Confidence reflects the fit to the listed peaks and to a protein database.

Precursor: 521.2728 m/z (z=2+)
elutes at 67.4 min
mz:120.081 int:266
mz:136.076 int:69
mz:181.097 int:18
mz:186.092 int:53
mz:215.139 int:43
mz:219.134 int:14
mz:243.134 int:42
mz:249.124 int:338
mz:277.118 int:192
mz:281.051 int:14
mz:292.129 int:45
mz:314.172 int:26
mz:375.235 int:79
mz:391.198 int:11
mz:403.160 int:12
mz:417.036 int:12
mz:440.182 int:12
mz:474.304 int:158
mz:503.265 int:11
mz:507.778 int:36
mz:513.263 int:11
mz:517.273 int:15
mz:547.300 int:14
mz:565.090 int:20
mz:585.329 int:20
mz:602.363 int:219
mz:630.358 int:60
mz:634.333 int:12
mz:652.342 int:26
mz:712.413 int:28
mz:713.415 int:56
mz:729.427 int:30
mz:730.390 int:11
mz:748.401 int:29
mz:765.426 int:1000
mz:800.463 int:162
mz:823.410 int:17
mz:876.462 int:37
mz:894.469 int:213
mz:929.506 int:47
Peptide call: FEYQVRSI [99%]
PTMs: none
Molecular formula: C48H72N12O14
Precursor mass error: +1.9 ppm
Explained intensity: 78%
Backbone bonds with an ion: 6 of 7
Measured neutral mass: 1040.531 Da
Order not fixed by the main ion series: S7-I8
Peaks accounted for:
- 120.081: imm. F
- 136.076: imm. Y
- 219.134: y2
- 249.124: a2
- 277.118: b2
- 292.129: int(YQ)
- 375.235: y3
- 391.198: int(YQV)
- 440.182: b3
- 474.304: y4
- 547.300: int(YQVR)
- 602.363: y5
- 748.401: y6-17
- 765.426: y6
- 823.410: b6
- 876.462: y7-18
- 894.469: y7
Probably mixed in: IEAVLDRNL (2+, m/z 521.80): b2 243.134, b3 314.172, y4 517.273, y5 630.358, y6 729.427, y7 800.463, y8 929.506

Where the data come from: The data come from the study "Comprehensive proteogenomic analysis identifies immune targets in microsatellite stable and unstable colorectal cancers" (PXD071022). Biological source: Homo sapiens. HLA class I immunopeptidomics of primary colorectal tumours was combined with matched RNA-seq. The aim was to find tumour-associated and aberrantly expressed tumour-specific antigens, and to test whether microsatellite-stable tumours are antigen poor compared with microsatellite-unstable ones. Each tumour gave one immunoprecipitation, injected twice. These peptides were analyzed without prior protease digestion. Mass spectrometer used: Orbitrap Ascend.